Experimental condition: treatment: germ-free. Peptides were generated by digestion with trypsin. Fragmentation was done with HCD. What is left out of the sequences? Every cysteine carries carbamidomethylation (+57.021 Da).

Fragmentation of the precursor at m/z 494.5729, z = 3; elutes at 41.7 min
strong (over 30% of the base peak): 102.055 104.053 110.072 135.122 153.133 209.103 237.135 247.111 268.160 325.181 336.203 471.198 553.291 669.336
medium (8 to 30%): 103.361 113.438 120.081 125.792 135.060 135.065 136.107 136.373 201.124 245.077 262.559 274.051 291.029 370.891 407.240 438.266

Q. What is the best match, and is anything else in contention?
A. VVHAFDMEDLGDK[Label:13C(6)]
Posterior probability: 98%

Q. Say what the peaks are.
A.
325.181 → y(3)
209.103 → internal-HA
110.072 → imm H
336.203 → b(3)
471.198 → internal-HAFD
553.291 → y(5)
153.133 → y(1)
237.135 → internal-VH
669.336 → b(6)
104.053 → imm M
135.122 → y(1)-H2O
268.160 → y(2)
102.055 → imm E
438.266 → y(4)
136.107 → y(1)-NH3
407.240 → b(4)
120.081 → imm F
245.077 → internal-ED

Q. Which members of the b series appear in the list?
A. b3, b4 and b6.

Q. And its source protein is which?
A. CDGSH iron-sulfur domain-containing protein 1 (Cisd1, Q91WS0), residues 56 to 68.

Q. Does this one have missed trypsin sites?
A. None present.

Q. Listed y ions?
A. y1, y2, y3, y4 and y5.